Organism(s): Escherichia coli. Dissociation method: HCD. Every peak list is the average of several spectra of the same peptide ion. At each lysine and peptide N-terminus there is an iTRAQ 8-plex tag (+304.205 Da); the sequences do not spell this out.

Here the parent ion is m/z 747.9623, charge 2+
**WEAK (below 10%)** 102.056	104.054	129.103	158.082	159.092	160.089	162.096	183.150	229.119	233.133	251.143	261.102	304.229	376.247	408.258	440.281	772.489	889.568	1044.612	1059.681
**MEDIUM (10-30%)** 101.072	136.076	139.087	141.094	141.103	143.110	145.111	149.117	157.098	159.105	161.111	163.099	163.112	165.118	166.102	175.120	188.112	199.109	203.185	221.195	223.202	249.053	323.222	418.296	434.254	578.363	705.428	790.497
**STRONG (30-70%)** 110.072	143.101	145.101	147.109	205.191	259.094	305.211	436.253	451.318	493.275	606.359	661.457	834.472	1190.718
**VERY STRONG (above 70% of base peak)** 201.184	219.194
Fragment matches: 102.056 is Imm-E; 104.054 is Imm-M; 305.211 is intact tag; 408.258 is a1; 436.253 is b1; 451.318 is y1; 493.275 is b2; 578.363 is a3; 606.359 is b3; 661.457 is y3; 705.428 is b4; 772.489 is y4-H2O; 790.497 is y4; 834.472 is b5; 889.568 is y5; 1044.612 is b7; 1059.681 is y7
What it could be:
1) MGLVEPLK [near certain]
Modifications: only the fixed ones; Molecular formula: C54[13C]14H119N15[15N]2O17S; Bonds covered: 6 of 7; Protein match: GMP synthase [glutamine-hydrolyzing] (guaA, P04079); Protein positions: 370-377; Organism: Escherichia coli; Stretches of unproven order: P6-L7